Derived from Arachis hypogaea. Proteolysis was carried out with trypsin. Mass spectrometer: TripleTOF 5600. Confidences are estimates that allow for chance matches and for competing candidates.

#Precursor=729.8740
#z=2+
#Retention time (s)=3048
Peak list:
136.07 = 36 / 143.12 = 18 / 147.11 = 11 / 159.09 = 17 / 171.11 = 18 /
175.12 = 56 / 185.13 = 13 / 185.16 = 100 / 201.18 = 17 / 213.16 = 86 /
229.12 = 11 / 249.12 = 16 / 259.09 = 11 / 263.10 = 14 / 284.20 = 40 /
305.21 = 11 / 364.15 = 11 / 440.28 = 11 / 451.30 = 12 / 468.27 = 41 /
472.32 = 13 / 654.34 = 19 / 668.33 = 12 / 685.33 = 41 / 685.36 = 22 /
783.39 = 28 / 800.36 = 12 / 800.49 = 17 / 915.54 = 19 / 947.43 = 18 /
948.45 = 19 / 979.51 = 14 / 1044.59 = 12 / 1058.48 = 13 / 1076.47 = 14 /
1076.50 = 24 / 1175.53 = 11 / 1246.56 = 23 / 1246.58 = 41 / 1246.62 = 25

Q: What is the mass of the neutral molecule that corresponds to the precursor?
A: 1457.733 Da = 2 × (m/z − 1.00728).

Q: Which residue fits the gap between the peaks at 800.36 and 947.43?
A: The residue matching the gap of 147.07 is phenylalanine (F), residue mass 147.07.

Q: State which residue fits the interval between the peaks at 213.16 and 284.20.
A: The residue matching the gap of 71.04 is alanine (A), residue mass 71.04.

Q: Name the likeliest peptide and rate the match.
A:
* VIAVEFDTFFDR	99%

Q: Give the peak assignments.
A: a2 = 185.16 | b2 = 213.16 | y1 = 175.12 | y5 = 685.33 | y10 = 1246.58 | b3 = 284.20 | y7 = 947.43 | int(TF) = 249.12 | y8 = 1076.47 | int(FD) = 263.10 | int(IA) = 185.13 | y6 = 800.36 | int(FDT) = 364.15 | y9 = 1175.53 | int(VE) = 229.12